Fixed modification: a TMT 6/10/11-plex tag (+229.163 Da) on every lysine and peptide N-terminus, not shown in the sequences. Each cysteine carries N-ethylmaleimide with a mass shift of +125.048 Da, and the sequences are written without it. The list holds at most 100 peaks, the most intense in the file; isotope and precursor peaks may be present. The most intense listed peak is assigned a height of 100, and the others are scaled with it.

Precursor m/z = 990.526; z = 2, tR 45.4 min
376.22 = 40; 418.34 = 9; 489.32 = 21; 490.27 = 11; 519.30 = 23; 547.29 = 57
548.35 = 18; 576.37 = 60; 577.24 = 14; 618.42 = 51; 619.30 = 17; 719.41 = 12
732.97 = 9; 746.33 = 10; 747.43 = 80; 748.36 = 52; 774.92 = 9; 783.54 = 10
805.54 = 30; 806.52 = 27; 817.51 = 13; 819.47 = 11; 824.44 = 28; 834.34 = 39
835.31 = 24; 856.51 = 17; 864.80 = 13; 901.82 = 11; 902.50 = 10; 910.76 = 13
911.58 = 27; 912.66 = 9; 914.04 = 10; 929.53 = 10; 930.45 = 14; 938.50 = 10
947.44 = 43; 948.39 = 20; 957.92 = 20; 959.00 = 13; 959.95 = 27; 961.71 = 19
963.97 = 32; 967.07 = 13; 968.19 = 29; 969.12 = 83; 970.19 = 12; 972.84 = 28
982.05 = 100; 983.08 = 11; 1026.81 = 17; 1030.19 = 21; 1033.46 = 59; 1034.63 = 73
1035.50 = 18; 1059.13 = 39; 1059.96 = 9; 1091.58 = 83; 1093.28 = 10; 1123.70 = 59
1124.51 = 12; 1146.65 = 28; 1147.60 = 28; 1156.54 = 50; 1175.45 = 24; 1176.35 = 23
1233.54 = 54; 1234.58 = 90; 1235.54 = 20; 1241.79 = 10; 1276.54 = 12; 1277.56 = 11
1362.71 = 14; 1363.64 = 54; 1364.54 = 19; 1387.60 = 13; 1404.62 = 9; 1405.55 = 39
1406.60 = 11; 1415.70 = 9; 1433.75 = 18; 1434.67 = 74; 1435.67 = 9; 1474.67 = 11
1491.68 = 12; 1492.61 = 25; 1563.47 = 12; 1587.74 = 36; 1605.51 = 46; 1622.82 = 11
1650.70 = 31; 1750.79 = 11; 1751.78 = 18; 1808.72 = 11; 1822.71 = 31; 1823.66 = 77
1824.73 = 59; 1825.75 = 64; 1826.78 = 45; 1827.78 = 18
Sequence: TSEAESLCTQSLK (confident)
Molecular formula: C78[13C]8H144N18[15N]2O30S; Calculated monoisotopic mass: 1979.0287 Da; Share of listed intensity explained: 31%; Taxon: Mus musculus; Observed mass: 1979.037 Da; Residues whose order the peaks leave open: T1-S2
What each peak is: 376.22 [y1] | 418.34 [b2] | 489.32 [y2] | 519.30 [a3] | 547.29 [b3] | 548.35 [b3 13C] | 576.37 [y3] | 577.24 [y3 13C] | 618.42 [b4] | 619.30 [b4 13C] | 719.41 [a5] | 747.43 [b5] | 805.54 [y5] | 834.34 [b6] | 835.31 [b6 13C] | 929.53 [b7-H2O] | 947.44 [b7] | 948.39 [b7 13C] | 1033.46 [y6] | 1146.65 [y7] | 1175.45 [b8] | 1233.54 [y8] | 1276.54 [b9] | 1277.56 [b9 13C] | 1362.71 [y9] | 1387.60 [b10-NH3] | 1404.62 [b10] | 1415.70 [y10-H2O] | 1433.75 [y10] | 1474.67 [b11-NH3] | 1491.68 [b11] | 1587.74 [b12-NH3]

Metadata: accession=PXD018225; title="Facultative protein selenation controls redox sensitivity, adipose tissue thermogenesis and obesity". Source organism: Mus musculus. Protease used: trypsin. Note that the data were acquired on LTQ Orbitrap Velos with CID fragmentation. Low-resolution MS/MS; allow 0.5 m/z on fragment masses.